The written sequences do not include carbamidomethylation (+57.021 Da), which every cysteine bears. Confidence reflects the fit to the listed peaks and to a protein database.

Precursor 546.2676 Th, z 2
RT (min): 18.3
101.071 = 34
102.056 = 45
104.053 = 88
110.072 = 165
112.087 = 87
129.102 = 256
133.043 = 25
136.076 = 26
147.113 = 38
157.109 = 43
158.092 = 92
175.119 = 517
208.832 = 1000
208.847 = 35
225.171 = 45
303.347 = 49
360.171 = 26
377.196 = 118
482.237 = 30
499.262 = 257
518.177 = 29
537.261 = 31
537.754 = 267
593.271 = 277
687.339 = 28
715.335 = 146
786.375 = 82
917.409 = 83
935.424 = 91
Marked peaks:
102.056,imm E
104.053,imm M
112.087,imm R-NH3
157.109,y1-H2O+
158.092,y1-NH3+
175.119,y1+
360.171,y3-NH3+
377.196,y3+
482.237,b4-NH3+
499.262,b4+
537.261,prec-H2O++
537.754,prec-NH3++
593.271,y5+
687.339,a6+
715.335,b6+
786.375,b7+
917.409,b8+
935.424,y8+
Likeliest peptide: RLNDSEAMR (confidence 0.99)
Modified residues: none
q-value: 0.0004
Protein match: Uncharacterized protein (BOX15_Mlig010720g2, A0A267EM05)
Location: 465-473
Organism: Macrostomum lignano
Precursor neutral mass: 1090.521 Da
Order not fixed by the main ion series: L2-D4, S5-E6

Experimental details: Organism: Macrostomum lignano. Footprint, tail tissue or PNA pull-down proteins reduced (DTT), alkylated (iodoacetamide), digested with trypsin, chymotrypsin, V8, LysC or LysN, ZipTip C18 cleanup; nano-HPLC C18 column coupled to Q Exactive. Sample conditions: strain: DV1; material: tail tissue; extract: deglycosylated. Protein digestion was performed with trypsin. Fragmentation was carried out by HCD, with Q Exactive as the instrument.